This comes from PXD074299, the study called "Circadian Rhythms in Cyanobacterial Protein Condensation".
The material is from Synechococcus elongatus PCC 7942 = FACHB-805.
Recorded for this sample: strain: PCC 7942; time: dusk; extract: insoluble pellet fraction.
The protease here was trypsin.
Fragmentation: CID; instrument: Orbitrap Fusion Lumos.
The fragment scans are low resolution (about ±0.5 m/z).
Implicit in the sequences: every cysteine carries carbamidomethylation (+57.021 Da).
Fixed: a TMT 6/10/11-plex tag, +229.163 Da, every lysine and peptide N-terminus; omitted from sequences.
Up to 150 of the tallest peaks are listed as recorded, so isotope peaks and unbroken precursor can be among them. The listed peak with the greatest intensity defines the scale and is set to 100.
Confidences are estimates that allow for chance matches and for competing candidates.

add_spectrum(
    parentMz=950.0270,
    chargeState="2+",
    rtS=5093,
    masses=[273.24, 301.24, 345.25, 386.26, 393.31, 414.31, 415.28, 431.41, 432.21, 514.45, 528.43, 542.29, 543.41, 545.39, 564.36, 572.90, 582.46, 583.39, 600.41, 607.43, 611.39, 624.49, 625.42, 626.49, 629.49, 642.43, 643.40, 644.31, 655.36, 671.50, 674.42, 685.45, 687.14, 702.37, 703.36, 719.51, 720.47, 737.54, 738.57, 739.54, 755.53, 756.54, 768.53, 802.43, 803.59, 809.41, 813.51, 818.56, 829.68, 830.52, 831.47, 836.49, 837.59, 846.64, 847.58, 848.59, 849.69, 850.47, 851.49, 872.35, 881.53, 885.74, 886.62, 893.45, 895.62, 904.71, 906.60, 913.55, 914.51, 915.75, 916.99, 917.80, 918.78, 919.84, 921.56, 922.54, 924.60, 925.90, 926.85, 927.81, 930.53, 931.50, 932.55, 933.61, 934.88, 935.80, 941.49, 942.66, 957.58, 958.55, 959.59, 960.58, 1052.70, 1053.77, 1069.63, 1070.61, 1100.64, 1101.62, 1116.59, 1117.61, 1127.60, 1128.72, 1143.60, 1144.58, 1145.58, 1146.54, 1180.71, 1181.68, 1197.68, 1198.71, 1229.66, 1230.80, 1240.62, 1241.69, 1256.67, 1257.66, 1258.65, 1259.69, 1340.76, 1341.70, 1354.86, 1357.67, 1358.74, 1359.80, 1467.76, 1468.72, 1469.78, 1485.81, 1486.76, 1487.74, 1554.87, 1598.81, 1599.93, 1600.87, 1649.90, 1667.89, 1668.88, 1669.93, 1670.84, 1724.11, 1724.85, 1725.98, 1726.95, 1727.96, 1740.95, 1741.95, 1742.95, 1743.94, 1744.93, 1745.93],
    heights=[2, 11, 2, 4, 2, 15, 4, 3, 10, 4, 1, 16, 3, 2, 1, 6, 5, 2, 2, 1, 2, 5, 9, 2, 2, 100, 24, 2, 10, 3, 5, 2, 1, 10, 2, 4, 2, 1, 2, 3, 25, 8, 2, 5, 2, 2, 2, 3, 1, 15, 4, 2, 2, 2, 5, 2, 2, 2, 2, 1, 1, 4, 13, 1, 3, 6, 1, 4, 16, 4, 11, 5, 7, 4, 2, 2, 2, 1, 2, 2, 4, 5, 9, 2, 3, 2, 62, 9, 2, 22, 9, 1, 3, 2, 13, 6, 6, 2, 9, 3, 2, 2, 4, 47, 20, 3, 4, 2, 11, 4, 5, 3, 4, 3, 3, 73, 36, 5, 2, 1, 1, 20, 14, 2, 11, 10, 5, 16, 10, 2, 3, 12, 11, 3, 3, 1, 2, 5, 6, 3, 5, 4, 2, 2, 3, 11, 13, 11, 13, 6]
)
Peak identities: y6 642.43, b8 1257.66, b7 1144.58, b8 isotope 1258.65, y7 755.53, y6 isotope 643.40, b6 958.55, b7 isotope 1145.58, y11 1357.67, b3 542.29, y12 1485.81, b5 830.52, b2 414.31, y11 isotope 1358.74, y9 1069.63, y13 1598.81, y13 isotope 1599.93, y10 1197.68, b10 1467.76, b1 301.24, y4 432.21, b4 702.37, y12 isotope 1486.76, b6 isotope 959.59, a7 1116.59, y6-NH3 625.42, y7 isotope 756.54, y9 isotope 1070.61, a4 674.42, a8 1229.66, a5 802.43, b13 1724.85, y10 isotope 1198.71, y10-NH3 1180.71, a6 930.53, b5 isotope 831.47, a2 386.26, b13 isotope 1725.98, a3 514.45, b8-NH3 1240.62, b3 isotope 543.41, b11 1554.87, b12-H2O 1649.90, b8-NH3 isotope 1241.69, y9-NH3 1052.70, b4 isotope 703.36, y5 545.39, y11-NH3 1340.76, y6-NH3 isotope 626.49, b7-NH3 1127.60, y3 345.25, y10-NH3 isotope 1181.68, b12 isotope 1668.88, y11-NH3 isotope 1341.70, b12 1667.89
Candidate: ALQCQQWLPLSLGR (99%)
PTMs: only the fixed ones
Formula: C82[13C]4H140N23[15N]O22S
Calculated mass: 1898.0399 Da
Matched intensity: 62%
Residues the ladder does not order: none